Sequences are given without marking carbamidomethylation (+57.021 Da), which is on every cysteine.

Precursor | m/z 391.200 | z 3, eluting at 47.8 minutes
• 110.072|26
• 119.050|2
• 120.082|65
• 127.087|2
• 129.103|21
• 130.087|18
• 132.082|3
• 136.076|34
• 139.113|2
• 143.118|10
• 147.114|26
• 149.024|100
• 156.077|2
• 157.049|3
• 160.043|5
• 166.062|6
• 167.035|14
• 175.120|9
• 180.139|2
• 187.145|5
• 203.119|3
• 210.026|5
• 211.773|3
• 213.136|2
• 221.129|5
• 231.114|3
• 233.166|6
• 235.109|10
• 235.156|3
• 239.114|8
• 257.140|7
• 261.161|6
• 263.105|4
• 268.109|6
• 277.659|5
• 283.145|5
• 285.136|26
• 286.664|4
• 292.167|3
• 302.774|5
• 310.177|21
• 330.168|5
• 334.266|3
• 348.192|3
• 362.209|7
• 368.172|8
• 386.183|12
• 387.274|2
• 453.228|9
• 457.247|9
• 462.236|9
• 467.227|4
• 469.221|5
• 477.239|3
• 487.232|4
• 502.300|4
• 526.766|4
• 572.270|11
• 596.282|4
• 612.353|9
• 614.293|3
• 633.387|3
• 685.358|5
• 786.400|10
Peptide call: TFHTLDFYK (high, 99%)
Mods: none | Formula: C57H78N12O15 | Intensity explained: 60% | Bond coverage: 7 of 8 | Organism: Rattus norvegicus | Measured neutral mass: 1170.578 Da | Order not fixed by the main ion series: T1-F2
Explained peaks:
mz,ion
110.072,Imm-H
120.082,Imm-F
129.103,y(1)-H2O
130.087,y(1)-NH3
136.076,Imm-Y
147.114,y(1)
221.129,a(2)
231.114,b(2)-H2O
235.109,DF-CO internal
239.114,HT internal
257.140,FH-CO internal
263.105,DF internal
285.136,FH internal
292.167,y(2)-H2O
310.177,y(2)
330.168,TLD internal
368.172,b(3)-H2O
386.183,b(3)
453.228,y(7)-H2O^2+
457.247,y(3)
462.236,y(7)^2+
467.227,HTLD internal
469.221,b(4)-H2O
477.239,TLDF internal
487.232,b(4)
526.766,y(8)-H2O^2+
572.270,y(4)
685.358,y(5)
786.400,y(6)

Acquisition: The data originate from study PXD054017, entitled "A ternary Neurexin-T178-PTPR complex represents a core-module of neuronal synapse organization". The study's record names Mus musculus and Rattus norvegicus. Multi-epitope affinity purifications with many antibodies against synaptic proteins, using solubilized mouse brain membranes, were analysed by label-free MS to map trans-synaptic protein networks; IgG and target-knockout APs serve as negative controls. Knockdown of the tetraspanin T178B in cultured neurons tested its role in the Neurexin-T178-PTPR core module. Protease: trypsin. Fragmentation by HCD.